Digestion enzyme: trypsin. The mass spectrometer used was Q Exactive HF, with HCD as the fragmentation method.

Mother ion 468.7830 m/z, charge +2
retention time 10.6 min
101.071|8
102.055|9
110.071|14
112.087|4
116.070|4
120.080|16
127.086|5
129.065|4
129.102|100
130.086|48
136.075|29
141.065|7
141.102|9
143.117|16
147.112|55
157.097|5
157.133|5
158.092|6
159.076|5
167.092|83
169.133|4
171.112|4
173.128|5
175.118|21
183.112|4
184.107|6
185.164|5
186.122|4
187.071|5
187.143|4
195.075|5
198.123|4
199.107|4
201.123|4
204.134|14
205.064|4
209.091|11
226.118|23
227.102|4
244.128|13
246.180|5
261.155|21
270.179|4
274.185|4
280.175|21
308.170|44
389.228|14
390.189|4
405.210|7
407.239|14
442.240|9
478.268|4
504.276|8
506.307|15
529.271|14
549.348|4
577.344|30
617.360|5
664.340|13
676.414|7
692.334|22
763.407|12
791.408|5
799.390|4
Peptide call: H[+57.0215]LVVAVNK, uncertain; or [+57.0215]-HLVVAVNK, outside chance; or [+57.0215]-HIVVAVNK, outside chance
Explained peaks, assuming the first: 110.071 Imm-H | 129.102 y1-H2O | 130.086 y1-NH3 | 143.117 int VA-CO | 147.112 y1 | 167.092 a1 | 171.112 int VA | 244.128 y2-NH3 | 261.155 y2 | 270.179 int VVA | 280.175 a2 | 308.170 b2 | 389.228 b3-H2O | 407.239 b3 | 506.307 b4 | 549.348 a5 | 577.344 b5 | 676.414 b6